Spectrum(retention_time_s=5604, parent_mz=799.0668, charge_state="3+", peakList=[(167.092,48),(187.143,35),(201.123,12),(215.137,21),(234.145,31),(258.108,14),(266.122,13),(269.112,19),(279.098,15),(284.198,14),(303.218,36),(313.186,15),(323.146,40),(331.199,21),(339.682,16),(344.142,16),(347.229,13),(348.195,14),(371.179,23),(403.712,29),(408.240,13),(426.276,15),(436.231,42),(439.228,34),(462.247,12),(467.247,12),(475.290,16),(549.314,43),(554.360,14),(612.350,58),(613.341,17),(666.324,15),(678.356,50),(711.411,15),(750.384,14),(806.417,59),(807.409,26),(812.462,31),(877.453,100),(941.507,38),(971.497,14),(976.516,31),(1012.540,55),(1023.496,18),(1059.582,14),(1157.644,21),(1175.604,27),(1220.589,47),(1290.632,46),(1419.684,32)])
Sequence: [Carbamidomethyl]-HQILEQAVEDYAETVHQLSK - 45%; H[Carbamidomethyl]QILEQAVEDYAETVHQLSK - 25%
The fragments leave the site open.
Ions assigned, taking the likeliest candidate:
- y2, 234.145
- y3, 347.229
- y4, 475.290
- y5, 612.350
- y6, 711.411
- y7, 812.462
- y8, 941.507
- y9, 1012.540
- y10, 1175.604
- y11, 1290.632
- y12, 1419.684
- b2, 323.146
- b3, 436.231
- b4, 549.314
- b5, 678.356
- b5++, 339.682
- b6, 806.417
- b6++, 403.712
- b7, 877.453
- b7++, 439.228
- b8, 976.516
- b10, 1220.589
- y8-H2O++, 462.247
- a1, 167.092
- TV internal, 201.123
- EQ internal, 258.108
- HQ internal, 266.122
- DY internal, 279.098
- VED internal, 344.142

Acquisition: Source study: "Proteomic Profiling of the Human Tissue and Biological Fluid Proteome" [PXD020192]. The sample was taken from Homo sapiens. Proteolytic enzyme: trypsin. Data were collected with HCD fragmentation on Q Exactive HF.